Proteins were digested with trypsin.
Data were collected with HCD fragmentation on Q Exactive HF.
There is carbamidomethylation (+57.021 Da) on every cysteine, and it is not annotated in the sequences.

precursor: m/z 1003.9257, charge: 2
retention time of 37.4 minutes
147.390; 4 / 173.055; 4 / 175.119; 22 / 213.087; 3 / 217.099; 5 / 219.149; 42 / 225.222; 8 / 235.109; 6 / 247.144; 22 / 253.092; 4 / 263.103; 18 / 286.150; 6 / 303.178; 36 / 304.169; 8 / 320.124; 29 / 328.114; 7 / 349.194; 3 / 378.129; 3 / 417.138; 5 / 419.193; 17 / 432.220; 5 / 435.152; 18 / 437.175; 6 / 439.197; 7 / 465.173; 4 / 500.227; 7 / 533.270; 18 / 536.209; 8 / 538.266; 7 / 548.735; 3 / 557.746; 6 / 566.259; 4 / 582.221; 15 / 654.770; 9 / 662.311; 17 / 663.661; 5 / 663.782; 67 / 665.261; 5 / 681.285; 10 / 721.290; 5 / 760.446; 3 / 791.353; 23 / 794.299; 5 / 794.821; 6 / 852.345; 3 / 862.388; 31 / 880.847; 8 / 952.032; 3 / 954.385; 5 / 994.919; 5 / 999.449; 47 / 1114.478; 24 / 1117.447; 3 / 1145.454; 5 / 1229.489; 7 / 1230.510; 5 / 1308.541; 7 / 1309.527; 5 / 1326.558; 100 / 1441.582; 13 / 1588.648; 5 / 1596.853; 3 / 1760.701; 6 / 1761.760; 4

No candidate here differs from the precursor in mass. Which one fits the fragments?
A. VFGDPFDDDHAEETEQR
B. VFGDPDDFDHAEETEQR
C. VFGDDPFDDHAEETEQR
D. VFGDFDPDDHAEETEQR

D, sequence VFGDFDPDDHAEETEQR.

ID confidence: 99%
Matched peaks: 175.119: y_1; 303.178: y_2; 432.220: y_3; 533.270: y_4; 662.311: y_5; 791.353: y_6; 862.388: y_7; 999.449: y_8; 500.227: y_8(2+); 1114.478: y_9; 557.746: y_9(2+); 1229.489: y_10; 1326.558: y_11; 663.782: y_11(2+); 1441.582: y_12; 721.290: y_12(2+); 1588.648: y_13; 794.821: y_13(2+); 852.345: y_14(2+); 1760.701: y_15; 880.847: y_15(2+); 954.385: y_16(2+); 247.144: b_2; 304.169: b_3; 419.193: b_4; 566.259: b_5; 681.285: b_6; 1145.454: b_10; 548.735: y_9-H2O(2+); 1308.541: y_11-H2O; 1309.527: y_11-NH3; 654.770: y_11-H2O(2+); 219.149: a_2; 538.266: a_5; 994.919: parent-H2O(2+); 173.055: internal GD; 213.087: internal DP; 235.109: internal DF-CO; 253.092: internal DH; 263.103: internal DF; 320.124: internal FGD; 328.114: internal DPD; 378.129: internal DFD; 435.152: internal GDFD; 465.173: internal PDDH; 536.209: internal PDDHA